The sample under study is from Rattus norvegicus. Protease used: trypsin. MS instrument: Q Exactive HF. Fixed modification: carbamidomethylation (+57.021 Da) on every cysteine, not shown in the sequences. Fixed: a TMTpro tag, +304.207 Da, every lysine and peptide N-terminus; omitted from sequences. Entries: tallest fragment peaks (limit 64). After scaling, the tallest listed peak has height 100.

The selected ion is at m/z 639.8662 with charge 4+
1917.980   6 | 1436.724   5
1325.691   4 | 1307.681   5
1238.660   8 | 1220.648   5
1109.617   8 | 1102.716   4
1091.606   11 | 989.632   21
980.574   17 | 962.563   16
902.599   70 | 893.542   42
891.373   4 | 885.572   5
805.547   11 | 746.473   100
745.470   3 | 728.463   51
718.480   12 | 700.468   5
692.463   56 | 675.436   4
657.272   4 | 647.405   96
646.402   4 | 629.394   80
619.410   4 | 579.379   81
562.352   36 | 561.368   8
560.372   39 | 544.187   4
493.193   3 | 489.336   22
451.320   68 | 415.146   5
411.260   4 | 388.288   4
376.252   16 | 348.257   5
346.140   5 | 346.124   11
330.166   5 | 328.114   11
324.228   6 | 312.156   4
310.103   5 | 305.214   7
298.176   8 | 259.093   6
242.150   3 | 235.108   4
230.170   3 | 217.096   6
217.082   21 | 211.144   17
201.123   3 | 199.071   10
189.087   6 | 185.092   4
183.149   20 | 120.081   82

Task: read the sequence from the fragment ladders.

For the precursor at m/z 639.8662 in charge state 4+, the neutral mass is 2555.436 Da.

y series, read from the C-terminus, beginning at water plus a proton (19.018):
y1 451.320: +432.302 = K(+304.21)
y2 579.379: +128.059 = Q
y3 692.463: +113.084 = L/I
y4 805.547: +113.084 = L/I
y5 902.599: +97.052 = P
y6 989.632: +87.033 = S
y7 1102.716: +113.084 = L/I
Gap from the last y ion to MH+: 1453.73 = an open gap

b-ion series, N-terminus onward, starting at 1.007 (a proton):
b1 376.252: +375.245 = A with the terminal +304.21
b2 489.336: +113.084 = L/I
b3 560.372: +71.036 = A
b4 647.405: +87.033 = S
b5 746.473: +99.068 = V
b6 893.542: +147.069 = F
b7 980.574: +87.032 = S
b8 1109.617: +129.043 = E
b9 1238.660: +129.043 = E
b10 1325.691: +87.031 = S

Between the cleavages of b 1325.691 and y 1102.716, by the precursor mass: 129.04 = E

ALASVFSEESELSPLLQK is the matched peptide, and its calculated mass is 2555.434 Da. The ladders do not distinguish L from I.

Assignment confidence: 99%
Peak labels: y1 (451.320), y2 (579.379), y3 (692.463), y4 (805.547), y5 (902.599), y6 (989.632), y7 (1102.716), b1 (376.252), b2 (489.336), b3 (560.372), b4 (647.405), b5 (746.473), b6 (893.542), b7 (980.574), b8 (1109.617), b9 (1238.660), b10 (1325.691), y2-H2O (561.368), y2-NH3 (562.352), y3-NH3 (675.436), y5-NH3 (885.572), b4-H2O (629.394), b5-H2O (728.463), b7-H2O (962.563), b8-H2O (1091.606), b9-H2O (1220.648), b10-H2O (1307.681), b11-H2O (1436.724), a1 (348.257), a4 (619.410), a5 (718.480), int(PL-CO) (183.149), int(SP) (185.092), int(SE-CO) (189.087), int(SE-H2O) (199.071), int(LS) (201.123), int(PL) (211.144), int(SE) (217.082), int(FS-H2O) (217.096), int(FS) (235.108), int(LQ) (242.150), int(EE) (259.093), int(LSP) (298.176), int(SEL-H2O) (312.156), int(PLL) (324.228), int(SEE-H2O) (328.114), int(SEL) (330.166), int(SEE) (346.124), int(LSPL) (411.260), int(FSEE) (493.193), F immonium (120.081), whole tag (305.214)